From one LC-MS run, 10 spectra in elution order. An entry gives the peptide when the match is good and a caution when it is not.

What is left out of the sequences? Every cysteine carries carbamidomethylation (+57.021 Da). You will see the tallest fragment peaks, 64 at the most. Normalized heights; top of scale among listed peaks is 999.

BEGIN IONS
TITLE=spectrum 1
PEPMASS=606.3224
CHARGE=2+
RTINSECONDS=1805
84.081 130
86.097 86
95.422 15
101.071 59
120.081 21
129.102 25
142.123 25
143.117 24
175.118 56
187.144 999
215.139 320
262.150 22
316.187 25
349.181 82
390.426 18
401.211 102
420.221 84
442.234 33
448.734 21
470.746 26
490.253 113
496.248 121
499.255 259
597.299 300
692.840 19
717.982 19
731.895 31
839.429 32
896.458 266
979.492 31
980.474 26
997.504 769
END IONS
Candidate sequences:
1) TITGK(+114.04)TFSSR (almost certain, 99%)
Assignments: 175.12 (y1), 262.15 (y2), 349.18 (y3), 496.25 (y4), 597.30 (y5), 839.43 (y6), 420.22 (y6^2), 896.46 (y7), 448.73 (y7^2), 997.50 (y8), 499.26 (y8^2), 215.14 (b2), 316.19 (b3), 979.49 (y8-H2O), 980.47 (y8-NH3), 490.25 (y8-H2O^2), 187.14 (a2), 401.21 (internal TGK(+114.04)), 86.10 (Imm-L/I), 120.08 (Imm-F)

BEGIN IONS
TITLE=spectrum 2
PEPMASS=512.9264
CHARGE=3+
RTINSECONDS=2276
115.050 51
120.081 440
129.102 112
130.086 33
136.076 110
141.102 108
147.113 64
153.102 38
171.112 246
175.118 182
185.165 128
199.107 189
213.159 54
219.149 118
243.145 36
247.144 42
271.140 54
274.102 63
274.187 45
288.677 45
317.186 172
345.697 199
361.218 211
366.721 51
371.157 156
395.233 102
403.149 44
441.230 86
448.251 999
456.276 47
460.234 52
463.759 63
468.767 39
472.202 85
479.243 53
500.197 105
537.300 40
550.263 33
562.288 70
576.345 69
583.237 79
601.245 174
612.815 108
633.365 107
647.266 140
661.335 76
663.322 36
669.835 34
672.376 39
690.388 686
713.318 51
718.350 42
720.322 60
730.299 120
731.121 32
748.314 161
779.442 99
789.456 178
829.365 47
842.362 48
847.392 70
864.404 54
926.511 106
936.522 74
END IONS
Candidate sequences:
1) TPTGDEFVK(+114.04)SSVR (almost certain, 99%)
Assignments: 175.12 (y1), 274.19 (y2), 361.22 (y3), 448.25 (y4), 690.39 (y5), 345.70 (y5^2), 789.46 (y6), 395.23 (y6^2), 936.52 (y7), 468.77 (y7^2), 669.84 (y11^2), 479.24 (y12^3), 199.11 (b2), 472.20 (b5), 601.25 (b6), 748.31 (b7), 672.38 (y5-H2O), 583.24 (b6-H2O), 730.30 (b7-H2O), 829.37 (b8-H2O), 171.11 (a2), 720.32 (a7), 219.15 (internal FV-CO), 247.14 (internal FV), 274.10 (internal TGD), 371.16 (internal PTGD), 500.20 (internal PTGDE), 647.27 (internal PTGDEF), 120.08 (Imm-F)

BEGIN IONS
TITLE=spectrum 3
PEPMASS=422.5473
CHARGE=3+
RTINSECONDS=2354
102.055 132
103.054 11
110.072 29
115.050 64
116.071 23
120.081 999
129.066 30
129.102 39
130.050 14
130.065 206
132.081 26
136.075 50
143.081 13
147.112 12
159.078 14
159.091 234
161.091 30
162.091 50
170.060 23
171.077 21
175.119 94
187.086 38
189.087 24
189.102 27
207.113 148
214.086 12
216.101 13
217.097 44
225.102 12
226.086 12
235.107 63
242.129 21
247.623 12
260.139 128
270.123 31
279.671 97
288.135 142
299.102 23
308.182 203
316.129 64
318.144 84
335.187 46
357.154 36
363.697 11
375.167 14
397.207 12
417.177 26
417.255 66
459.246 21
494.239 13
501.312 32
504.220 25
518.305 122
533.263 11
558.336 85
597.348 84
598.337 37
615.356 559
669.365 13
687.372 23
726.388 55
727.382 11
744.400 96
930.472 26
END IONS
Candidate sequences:
1) FSTWEPTK(+114.04)R (almost certain, 99%)
Assignments: 175.12 (y1), 417.26 (y2), 518.31 (y3), 615.36 (y4), 308.18 (y4^2), 744.40 (y5), 930.47 (y6), 235.11 (b2), 597.35 (y4-H2O), 726.39 (y5-H2O), 363.70 (y5-H2O^2), 217.10 (b2-H2O), 318.14 (b3-H2O), 504.22 (b4-H2O), 207.11 (a2), 161.09 (internal ST-CO), 171.08 (internal ST-H2O), 189.09 (internal ST), 260.14 (internal TW-CO), 270.12 (internal TW-H2O), 288.14 (internal TW), 316.13 (internal WE), 357.15 (internal STW-H2O), 375.17 (internal STW), 417.18 (internal TWE), 102.06 (Imm-E), 120.08 (Imm-F), 159.09 (Imm-W)

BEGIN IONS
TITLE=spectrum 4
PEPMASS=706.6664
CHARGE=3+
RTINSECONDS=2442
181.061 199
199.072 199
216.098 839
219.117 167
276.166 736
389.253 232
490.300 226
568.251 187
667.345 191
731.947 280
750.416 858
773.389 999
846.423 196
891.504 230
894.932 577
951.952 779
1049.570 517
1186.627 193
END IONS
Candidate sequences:
1) SQNGGEPDFHAVEPYTK(+114.04)K (highly likely, 95%)
Assignments: 389.25 (y2), 490.30 (y3), 750.42 (y5), 1049.57 (y8), 1186.63 (y9), 667.35 (y10^2), 773.39 (y12^2), 894.93 (y15^2), 951.95 (y16^2), 216.10 (b2), 199.07 (b2-NH3), 568.25 (internal PDFHA)

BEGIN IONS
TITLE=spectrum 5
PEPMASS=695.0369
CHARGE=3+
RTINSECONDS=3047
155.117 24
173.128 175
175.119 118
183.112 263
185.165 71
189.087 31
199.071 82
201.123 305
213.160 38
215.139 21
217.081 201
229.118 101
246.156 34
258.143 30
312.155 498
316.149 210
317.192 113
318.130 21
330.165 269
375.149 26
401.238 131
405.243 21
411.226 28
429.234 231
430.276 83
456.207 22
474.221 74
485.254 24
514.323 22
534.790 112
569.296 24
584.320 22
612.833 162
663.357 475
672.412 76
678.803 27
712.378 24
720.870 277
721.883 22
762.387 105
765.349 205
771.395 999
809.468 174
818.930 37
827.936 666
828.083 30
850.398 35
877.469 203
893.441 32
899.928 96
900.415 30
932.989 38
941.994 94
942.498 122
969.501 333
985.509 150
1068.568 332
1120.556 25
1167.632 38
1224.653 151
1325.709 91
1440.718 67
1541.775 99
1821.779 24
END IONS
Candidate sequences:
1) LSEVITDTGVVCHK(+114.04)LAAR (almost certain, 99%)
Assignments: 175.12 (y1), 246.16 (y2), 317.19 (y3), 430.28 (y4), 672.41 (y5), 809.47 (y6), 405.24 (y6^2), 969.50 (y7), 485.25 (y7^2), 1068.57 (y8), 534.79 (y8^2), 1167.63 (y9), 584.32 (y9^2), 1224.65 (y10), 612.83 (y10^2), 1325.71 (y11), 663.36 (y11^2), 1440.72 (y12), 720.87 (y12^2), 1541.78 (y13), 771.40 (y13^2), 827.94 (y14^2), 877.47 (y15^2), 941.99 (y16^2), 985.51 (y17^2), 201.12 (b2), 330.17 (b3), 429.23 (b4), 762.39 (y13-H2O^2), 818.93 (y14-H2O^2), 932.99 (y16-H2O^2), 183.11 (b2-H2O), 312.16 (b3-H2O), 411.23 (b4-H2O), 173.13 (a2), 401.24 (a4), 185.17 (internal VI-CO), 189.09 (internal SE-CO), 199.07 (internal SE-H2O), 213.16 (internal VI), 215.14 (internal IT), 217.08 (internal SE), 229.12 (internal EV), 258.14 (internal TGV), 316.15 (internal SEV), 318.13 (internal TDT), 375.15 (internal TDTG), 942.50 (y16^2 isotope)

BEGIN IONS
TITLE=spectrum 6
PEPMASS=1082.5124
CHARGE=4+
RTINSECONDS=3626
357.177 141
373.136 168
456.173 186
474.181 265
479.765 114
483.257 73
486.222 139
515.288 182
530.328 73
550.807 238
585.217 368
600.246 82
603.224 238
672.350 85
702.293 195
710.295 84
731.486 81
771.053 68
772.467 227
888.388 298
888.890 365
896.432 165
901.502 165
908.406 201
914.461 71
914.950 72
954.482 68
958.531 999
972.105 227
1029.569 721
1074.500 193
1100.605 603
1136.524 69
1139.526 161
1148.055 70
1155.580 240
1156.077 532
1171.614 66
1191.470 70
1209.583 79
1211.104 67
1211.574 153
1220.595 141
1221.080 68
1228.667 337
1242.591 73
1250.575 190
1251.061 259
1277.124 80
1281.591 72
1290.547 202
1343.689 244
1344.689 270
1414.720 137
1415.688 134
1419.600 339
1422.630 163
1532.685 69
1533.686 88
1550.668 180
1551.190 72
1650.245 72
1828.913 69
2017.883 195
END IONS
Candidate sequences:
1) (+42.01)-SQDTEVDMKDVELNELEPEKQPMNAADGAAAGEK(+114.04)NGLVK (almost certain, 99%)
Assignments: 530.33 (y5), 772.47 (y6), 901.50 (y7), 958.53 (y8), 479.77 (y8^2), 1029.57 (y9), 515.29 (y9^2), 1100.61 (y10), 550.81 (y10^2), 1228.67 (y12), 1343.69 (y13), 672.35 (y13^2), 1414.72 (y14), 914.46 (y18^2), 1155.58 (y22^2), 373.14 (b3), 474.18 (b4), 603.22 (b5), 702.29 (b6), 1191.47 (b10), 1290.55 (b11), 1419.60 (b12), 710.30 (b12^2), 1532.69 (b13), 888.39 (b15^2), 2017.88 (b17), 1250.58 (b21^2), 1211.10 (y23-H2O^2), 1211.57 (y23-NH3^2), 456.17 (b4-H2O), 585.22 (b5-H2O), 357.18 (internal ELN), 483.26 (internal PEKQ), 486.22 (internal ELNE), 600.25 (internal PMNAAD), 888.89 (b15^2 isotope), 1156.08 (y22^2 isotope), 1344.69 (y13 isotope), 1533.69 (b13 isotope)

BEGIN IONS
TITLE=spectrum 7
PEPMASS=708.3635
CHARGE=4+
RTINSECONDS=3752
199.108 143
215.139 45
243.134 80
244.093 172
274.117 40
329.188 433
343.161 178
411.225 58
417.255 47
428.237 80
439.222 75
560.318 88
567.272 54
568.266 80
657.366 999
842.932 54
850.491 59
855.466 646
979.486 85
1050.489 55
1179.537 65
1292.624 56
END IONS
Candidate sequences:
1) QDVIEVIEK(+114.04)AHNNELEPTPGNTLR (about even, 60%)
Assignments: 560.32 (y5), 657.37 (y6), 329.19 (y6^2), 855.47 (y8), 428.24 (y8^2), 244.09 (b2), 343.16 (b3), 439.22 (b4-NH3), 567.27 (b5-H2O), 568.27 (b5-NH3), 979.49 (b16-H2O^2), 199.11 (internal PT), 215.14 (internal TL), 243.13 (internal IE)

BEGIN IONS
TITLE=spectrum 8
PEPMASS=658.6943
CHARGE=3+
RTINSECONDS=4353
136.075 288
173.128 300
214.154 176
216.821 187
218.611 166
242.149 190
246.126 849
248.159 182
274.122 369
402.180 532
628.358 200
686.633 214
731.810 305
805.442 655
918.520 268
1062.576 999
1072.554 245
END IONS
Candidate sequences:
1) CLQLLGNLGSLEK(+114.04)SVTK (highly likely, 90%)
Assignments: 248.16 (y2), 805.44 (y6), 918.52 (y7), 1062.58 (y9), 274.12 (b2), 402.18 (b3), 246.13 (a2), 214.15 (internal LQ-CO), 242.15 (internal LQ)

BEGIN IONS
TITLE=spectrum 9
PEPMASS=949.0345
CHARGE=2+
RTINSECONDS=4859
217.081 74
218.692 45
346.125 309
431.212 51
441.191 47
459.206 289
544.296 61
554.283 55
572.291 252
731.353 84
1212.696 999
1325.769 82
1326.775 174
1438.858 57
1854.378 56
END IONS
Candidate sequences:
1) SEEILIPTEIIEK(+114.04)LR (highly likely, 90%)
Assignments: 1212.70 (y9), 1325.77 (y10), 1438.86 (y11), 217.08 (b2), 346.13 (b3), 459.21 (b4), 572.29 (b5), 441.19 (b4-H2O), 554.28 (b5-H2O), 431.21 (a4), 544.30 (a5)

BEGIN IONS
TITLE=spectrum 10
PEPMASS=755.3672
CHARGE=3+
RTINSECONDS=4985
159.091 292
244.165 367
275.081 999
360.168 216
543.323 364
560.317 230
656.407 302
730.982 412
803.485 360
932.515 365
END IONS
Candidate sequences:
1) CGGLPDNVFDAWEFLGK(+114.04)PK (highly likely, 90%)
Assignments: 244.17 (y2), 543.32 (y4), 656.41 (y5), 932.52 (y7), 275.08 (b3), 560.32 (internal FLGK(+114.04)), 159.09 (Imm-W)

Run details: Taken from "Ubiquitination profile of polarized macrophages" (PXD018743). The material is from Mus musculus. Sample details: material: macrophages; treatment: vehicle (PBS); extract: K-ε-GG ubiquitin remnant peptide enrichment. Proteolysis: trypsin. Spectra from Q Exactive, fragmentation method HCD.